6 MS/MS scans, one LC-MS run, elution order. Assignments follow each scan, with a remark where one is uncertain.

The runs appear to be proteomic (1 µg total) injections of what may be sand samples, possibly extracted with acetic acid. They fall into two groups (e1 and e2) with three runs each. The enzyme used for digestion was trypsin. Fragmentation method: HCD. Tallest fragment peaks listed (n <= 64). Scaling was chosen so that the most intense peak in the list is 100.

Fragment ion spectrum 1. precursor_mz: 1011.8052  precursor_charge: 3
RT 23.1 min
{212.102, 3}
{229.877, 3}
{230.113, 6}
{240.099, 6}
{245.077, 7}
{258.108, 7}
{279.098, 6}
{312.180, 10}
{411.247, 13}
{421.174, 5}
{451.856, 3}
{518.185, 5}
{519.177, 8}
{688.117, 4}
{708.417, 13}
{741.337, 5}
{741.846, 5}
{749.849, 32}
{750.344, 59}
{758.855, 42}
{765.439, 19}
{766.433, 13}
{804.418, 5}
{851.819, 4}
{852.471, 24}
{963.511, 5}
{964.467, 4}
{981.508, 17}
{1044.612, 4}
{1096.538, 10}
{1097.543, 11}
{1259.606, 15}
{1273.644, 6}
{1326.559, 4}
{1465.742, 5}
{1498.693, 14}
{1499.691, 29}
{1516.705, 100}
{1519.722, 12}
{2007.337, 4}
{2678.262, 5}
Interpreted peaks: no ion series assigned
Peptide call: unassigned
Observed mass: 3032.394 Da

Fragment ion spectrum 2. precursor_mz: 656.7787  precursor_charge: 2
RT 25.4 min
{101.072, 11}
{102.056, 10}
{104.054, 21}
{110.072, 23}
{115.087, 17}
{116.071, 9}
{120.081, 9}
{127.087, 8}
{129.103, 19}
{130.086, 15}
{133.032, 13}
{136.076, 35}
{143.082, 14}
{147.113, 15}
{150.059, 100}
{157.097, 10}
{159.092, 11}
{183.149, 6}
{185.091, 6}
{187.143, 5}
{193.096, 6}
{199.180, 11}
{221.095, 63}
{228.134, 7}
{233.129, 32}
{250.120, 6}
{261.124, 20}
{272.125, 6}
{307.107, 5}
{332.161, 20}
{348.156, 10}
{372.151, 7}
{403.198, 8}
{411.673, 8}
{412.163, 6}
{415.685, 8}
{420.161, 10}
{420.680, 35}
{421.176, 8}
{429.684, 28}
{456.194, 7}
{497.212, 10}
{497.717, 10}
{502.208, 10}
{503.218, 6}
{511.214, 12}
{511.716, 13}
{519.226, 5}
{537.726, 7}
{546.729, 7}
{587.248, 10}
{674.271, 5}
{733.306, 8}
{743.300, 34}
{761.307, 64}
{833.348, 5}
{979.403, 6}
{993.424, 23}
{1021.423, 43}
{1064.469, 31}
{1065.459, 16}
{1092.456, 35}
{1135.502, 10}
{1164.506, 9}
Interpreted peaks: no ion series assigned
Peptide call: unidentified
Observed mass: 1311.543 Da

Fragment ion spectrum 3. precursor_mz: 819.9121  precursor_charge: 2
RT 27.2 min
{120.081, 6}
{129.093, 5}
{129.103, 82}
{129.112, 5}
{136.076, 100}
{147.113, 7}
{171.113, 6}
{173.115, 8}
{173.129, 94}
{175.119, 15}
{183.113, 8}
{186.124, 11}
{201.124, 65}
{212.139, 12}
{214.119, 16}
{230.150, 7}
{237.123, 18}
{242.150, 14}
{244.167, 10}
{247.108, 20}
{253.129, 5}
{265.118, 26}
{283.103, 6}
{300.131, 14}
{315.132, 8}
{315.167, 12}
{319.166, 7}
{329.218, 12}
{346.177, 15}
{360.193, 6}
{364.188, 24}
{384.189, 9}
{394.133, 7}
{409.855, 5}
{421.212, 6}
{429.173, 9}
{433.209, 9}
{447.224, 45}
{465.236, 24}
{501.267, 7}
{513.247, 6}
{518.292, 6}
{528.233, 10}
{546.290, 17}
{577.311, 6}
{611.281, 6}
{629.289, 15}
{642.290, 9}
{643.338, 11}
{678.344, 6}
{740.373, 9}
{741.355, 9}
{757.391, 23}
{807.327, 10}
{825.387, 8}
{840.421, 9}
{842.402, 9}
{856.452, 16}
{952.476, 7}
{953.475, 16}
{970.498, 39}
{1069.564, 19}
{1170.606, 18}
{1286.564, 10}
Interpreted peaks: no ion series assigned
Peptide call: unidentified
Observed mass: 1637.810 Da

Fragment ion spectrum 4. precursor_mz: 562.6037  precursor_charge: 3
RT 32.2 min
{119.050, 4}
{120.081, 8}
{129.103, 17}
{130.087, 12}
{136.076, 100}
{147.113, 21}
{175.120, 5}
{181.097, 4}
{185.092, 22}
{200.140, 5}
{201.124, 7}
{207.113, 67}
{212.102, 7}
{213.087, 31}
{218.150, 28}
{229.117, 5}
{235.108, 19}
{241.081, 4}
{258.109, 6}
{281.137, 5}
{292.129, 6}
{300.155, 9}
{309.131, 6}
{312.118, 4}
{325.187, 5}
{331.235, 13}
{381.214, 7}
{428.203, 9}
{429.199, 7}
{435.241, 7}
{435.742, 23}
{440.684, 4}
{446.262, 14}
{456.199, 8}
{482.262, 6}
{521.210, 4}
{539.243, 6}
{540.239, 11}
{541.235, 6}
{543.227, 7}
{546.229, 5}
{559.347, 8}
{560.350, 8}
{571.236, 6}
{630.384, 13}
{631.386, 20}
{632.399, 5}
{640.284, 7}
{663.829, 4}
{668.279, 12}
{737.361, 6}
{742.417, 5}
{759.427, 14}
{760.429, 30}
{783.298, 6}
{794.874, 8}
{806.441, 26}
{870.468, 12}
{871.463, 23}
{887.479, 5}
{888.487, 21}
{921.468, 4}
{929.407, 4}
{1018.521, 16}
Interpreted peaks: no ion series assigned
Peptide call: no peptide assigned
Observed mass: 1684.789 Da
Part of the spectrum fits: AYQEALDIAK/2 at m/z 561.30, with y1 147.113, y2 218.150, b2 235.108, y3 331.235, y4 446.262, y5 559.347, y6 630.384, y7 759.427, y8 887.479

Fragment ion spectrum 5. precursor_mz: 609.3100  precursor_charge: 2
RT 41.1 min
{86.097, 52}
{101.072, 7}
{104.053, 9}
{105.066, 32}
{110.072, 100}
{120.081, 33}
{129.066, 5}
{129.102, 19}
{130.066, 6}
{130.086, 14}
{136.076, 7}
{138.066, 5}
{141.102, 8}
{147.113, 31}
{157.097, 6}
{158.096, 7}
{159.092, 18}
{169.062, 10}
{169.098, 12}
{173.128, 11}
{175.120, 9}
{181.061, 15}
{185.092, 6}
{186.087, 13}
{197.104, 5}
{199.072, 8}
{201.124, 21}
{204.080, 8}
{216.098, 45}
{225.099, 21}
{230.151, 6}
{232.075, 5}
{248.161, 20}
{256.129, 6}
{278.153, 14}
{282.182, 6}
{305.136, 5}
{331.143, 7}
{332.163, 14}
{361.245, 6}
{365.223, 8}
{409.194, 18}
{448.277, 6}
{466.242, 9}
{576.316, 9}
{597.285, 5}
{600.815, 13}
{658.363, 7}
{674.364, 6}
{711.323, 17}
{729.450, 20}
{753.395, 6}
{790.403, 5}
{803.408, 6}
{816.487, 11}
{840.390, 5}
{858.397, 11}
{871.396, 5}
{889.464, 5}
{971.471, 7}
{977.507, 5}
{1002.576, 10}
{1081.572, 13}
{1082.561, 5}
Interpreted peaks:
  147.113 y1
  248.161 y2
  361.245 y3
  129.102 y1-H2O
  130.086 y1-NH3
  230.151 y2-H2O
  101.072 a1
  331.143 int AC(+57.02)V
  86.097 Imm-L/I
  110.072 Imm-H
  120.081 Imm-F
Peptide call: QAC(+57.02)VHFNITK
Posterior probability: 0.35
Other contenders: something else [0.65]
Observed mass: 1216.605 Da

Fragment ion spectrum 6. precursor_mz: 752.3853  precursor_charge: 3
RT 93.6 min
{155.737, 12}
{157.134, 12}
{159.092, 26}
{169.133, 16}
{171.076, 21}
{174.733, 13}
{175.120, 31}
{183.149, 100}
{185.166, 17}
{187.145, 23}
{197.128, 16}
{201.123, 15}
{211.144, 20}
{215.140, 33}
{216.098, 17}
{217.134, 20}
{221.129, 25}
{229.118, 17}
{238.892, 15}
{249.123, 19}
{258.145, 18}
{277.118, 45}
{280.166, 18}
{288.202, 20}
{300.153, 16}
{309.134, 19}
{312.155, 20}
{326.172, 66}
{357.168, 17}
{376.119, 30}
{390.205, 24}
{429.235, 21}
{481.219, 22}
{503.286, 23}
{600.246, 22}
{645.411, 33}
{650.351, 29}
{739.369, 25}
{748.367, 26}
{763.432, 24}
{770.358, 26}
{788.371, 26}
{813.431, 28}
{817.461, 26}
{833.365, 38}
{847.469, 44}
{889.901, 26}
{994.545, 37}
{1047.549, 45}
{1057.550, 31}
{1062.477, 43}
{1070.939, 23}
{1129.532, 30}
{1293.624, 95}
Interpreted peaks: no ion series assigned
Peptide call: none found
Observed mass: 2254.134 Da